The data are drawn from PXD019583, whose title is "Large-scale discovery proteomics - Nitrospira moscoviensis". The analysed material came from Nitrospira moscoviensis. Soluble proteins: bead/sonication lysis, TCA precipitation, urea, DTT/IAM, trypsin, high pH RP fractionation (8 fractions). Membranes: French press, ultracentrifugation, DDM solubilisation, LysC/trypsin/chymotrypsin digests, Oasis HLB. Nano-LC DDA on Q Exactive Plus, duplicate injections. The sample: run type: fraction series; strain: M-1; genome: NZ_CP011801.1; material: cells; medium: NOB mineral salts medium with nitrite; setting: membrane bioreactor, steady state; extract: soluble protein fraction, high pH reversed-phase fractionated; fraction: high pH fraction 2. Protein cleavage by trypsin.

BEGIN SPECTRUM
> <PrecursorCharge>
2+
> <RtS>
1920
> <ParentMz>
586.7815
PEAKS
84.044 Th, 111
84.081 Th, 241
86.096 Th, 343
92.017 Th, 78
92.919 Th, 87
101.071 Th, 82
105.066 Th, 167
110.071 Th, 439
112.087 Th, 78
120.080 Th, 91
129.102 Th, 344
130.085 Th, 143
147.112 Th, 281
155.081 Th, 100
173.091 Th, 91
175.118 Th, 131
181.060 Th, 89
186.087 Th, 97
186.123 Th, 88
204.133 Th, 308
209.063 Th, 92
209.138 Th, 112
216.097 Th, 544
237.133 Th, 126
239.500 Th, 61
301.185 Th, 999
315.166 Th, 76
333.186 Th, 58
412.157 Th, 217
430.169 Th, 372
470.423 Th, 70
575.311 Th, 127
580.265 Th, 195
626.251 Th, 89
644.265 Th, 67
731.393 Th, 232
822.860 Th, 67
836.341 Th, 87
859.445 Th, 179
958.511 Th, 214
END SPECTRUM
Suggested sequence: EYHVDIDPGK 99%
Modified residues: none
Chemical formula: C52H77N13O18
Error: -2.1 ppm
Cleavages seen: 5 of 9
Organism: Nitrospira moscoviensis
Explained peaks: 84.044 is imm(E-H2O), 84.081 is imm(K-NH3), 86.096 is imm(L/I), 110.071 is imm(H), 129.102 is y1-H2O, 130.085 is y1-NH3, 147.112 is y1, 155.081 is int PG, 186.123 is y2-H2O, 204.133 is y2, 209.138 is int HV-CO, 237.133 is int HV, 301.185 is y3, 412.157 is b3-H2O, 430.169 is b3, 626.251 is b5-H2O, 644.265 is b5